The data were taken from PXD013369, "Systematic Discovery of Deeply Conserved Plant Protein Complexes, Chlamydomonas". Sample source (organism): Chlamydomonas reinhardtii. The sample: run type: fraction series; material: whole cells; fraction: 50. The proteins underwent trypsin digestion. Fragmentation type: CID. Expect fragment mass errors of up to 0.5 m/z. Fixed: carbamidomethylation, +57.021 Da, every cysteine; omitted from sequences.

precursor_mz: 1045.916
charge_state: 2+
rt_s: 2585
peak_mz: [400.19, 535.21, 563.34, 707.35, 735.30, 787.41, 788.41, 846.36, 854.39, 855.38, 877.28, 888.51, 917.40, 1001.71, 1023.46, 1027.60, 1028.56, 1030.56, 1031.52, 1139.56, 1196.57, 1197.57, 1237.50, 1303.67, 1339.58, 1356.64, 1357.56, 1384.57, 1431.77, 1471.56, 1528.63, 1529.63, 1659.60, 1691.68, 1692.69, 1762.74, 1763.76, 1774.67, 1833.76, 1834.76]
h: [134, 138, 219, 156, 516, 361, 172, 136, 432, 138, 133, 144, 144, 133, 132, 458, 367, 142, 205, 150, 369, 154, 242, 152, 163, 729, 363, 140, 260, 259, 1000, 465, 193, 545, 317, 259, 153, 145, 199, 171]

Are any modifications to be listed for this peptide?
No.

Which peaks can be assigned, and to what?
b4 = 400.19 | a5 = 535.21 | b5 = 563.34 | y6 = 707.35 | b7 = 735.30 | y15²⁺ = 846.36 | y7 = 854.39 | y7+i = 855.38 | b8-H2O = 877.28 | y17²⁺ = 917.40 | y9-NH3 or a10 = 1023.46 | y10 = 1139.56 | y11 = 1196.57 | y11+i = 1197.57 | b12 = 1237.50 | y12-NH3 = 1339.58 | y12 = 1356.64 | y12+i = 1357.56 | b13 = 1384.57 | y13 = 1471.56 | y14 = 1528.63 | y14+i = 1529.63 | b15 = 1659.60 | y15 = 1691.68 | y15+i = 1692.69 | y16 = 1762.74 | y16+i = 1763.76 | b16 = 1774.67 | y17 = 1833.76 | y17+i = 1834.76

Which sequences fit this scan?
- PCAAYGDCGVGEFCDDVAK [0.99]

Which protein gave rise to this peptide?
Dickkopf N-terminal cysteine-rich domain-containing protein (CHLRE_02g099950v5, A0A2K3E296), residues 311 to 329.